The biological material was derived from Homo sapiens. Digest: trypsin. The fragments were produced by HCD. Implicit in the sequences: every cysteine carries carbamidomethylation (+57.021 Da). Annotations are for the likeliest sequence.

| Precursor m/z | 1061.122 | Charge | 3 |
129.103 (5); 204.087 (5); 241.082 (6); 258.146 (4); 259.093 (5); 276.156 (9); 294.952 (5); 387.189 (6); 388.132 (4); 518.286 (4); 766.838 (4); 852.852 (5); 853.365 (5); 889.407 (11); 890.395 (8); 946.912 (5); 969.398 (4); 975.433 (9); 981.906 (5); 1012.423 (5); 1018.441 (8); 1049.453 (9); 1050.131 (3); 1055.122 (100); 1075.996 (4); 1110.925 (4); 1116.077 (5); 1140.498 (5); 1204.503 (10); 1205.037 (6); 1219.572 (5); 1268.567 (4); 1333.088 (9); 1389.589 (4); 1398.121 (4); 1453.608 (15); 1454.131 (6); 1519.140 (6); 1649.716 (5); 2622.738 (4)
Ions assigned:
mz,ion
1055.12,prec-H2O+++
1453.61,b24++
889.41,y15++
1204.50,y20++
276.16,y2
1333.09,y22++
241.08,b2-H2O
387.19,y3-H2O
129.10,y1-H2O
259.09,b2
946.91,y16++
1219.57,y10
1649.72,y14
981.91,b16++
852.85,b14++
766.84,b12++
258.15,y2-H2O
1268.57,y21++
388.13,b3
518.29,y4
1110.93,b18++
Match: EEEEEKEEEKDKGDEEEEGEEKLEEK
Probability correct: 0.99
Other candidates: none
Molecular formula: C128H201N31O63; Monoisotopic mass: 3180.3477 Da; Bond coverage: 13 of 25; Protein match: Calnexin (CANX, P27824); Taxon: Homo sapiens; Measured neutral mass: 3180.344 Da